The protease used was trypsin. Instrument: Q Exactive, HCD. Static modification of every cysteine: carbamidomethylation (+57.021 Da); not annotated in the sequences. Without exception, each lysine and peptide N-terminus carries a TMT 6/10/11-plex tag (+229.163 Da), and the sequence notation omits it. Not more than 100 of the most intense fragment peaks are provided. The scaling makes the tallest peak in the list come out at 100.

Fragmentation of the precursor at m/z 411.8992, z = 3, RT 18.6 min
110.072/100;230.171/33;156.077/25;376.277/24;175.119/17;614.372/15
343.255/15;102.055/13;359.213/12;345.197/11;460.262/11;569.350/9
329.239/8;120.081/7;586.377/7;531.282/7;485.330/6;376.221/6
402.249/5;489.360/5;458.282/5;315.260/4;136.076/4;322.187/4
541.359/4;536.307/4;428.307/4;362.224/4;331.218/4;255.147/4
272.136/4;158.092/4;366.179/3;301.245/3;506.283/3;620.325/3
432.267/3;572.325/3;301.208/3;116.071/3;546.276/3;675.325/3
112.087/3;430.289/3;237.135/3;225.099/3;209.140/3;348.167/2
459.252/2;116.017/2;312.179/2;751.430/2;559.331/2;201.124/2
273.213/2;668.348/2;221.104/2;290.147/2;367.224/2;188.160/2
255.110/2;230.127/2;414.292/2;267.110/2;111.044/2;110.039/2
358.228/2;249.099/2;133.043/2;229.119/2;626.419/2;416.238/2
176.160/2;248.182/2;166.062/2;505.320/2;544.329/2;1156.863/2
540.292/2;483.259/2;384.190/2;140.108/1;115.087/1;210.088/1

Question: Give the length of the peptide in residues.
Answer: Its length is 9 residues.

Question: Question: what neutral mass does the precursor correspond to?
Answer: With 1.00728 as the proton mass, (m/z − 1.00728) × 3 = 1232.676 Da.

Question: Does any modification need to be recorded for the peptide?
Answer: No, none to report.

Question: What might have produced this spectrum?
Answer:
#1 VVGEHVEVH, 99%

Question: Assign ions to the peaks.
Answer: 156.077 [y1], 255.147 [y2], 384.190 [y3], 483.259 [y4], 620.325 [y5], 329.239 [b1], 428.307 [b2], 485.330 [b3], 614.372 [b4], 751.430 [b5], 376.221 [b5 2+], 237.135 [y2-H2O], 366.179 [y3-H2O], 301.245 [a1], 586.377 [a4], 102.055 [immonium E], 110.072 [immonium H], 230.171 [intact tag]